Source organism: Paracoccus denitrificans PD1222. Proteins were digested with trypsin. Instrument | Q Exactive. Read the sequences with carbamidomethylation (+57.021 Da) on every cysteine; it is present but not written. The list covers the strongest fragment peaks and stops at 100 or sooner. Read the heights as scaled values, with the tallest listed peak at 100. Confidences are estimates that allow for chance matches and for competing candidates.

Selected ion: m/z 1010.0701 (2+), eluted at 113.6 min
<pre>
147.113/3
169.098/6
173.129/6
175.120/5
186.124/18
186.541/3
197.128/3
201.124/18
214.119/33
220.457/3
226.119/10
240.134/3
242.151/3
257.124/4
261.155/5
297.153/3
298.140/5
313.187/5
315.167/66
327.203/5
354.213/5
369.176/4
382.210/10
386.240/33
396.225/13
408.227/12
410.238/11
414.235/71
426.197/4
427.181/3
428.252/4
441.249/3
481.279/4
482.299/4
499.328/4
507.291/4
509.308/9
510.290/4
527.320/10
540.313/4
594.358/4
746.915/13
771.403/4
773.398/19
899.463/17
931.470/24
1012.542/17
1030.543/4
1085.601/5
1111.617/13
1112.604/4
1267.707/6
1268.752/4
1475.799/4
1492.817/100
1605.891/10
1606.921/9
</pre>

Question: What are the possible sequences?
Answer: TVNVLPQGVVLGATYVFNK
Match confidence: very high

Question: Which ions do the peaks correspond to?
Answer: 147.11 -> y1, 173.13 -> a2, 186.12 -> int VN-CO, 201.12 -> b2, 214.12 -> int VN, 226.12 -> int PQ, 242.15 -> int LGA, 261.16 -> y2, 297.15 -> b3-H2O, 298.14 -> b3-NH3, 313.19 -> int VNV, 315.17 -> b3, 327.20 -> int NVL, 382.21 -> int PQGV, 386.24 -> a4, 396.23 -> b4-H2O, 408.23 -> y3, 414.24 -> b4, 481.28 -> int PQGVV, 499.33 -> a5, 507.29 -> y4, 509.31 -> b5-H2O, 510.29 -> b5-NH3, 527.32 -> b5, 594.36 -> int PQGVVL, 746.92 -> y14 2+, 771.40 -> y6, 899.46 -> y8, 1012.54 -> y9, 1111.62 -> y10, 1267.71 -> y12, 1475.80 -> y14-NH3, 1492.82 -> y14, 1605.89 -> y15

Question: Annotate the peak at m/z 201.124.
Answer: You are looking at b2 at m/z 201.124, which corresponds to the first 2 residues (TV), charge 1+.

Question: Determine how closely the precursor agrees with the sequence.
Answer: Computed m/z 1010.0673, giving +2.8 ppm error.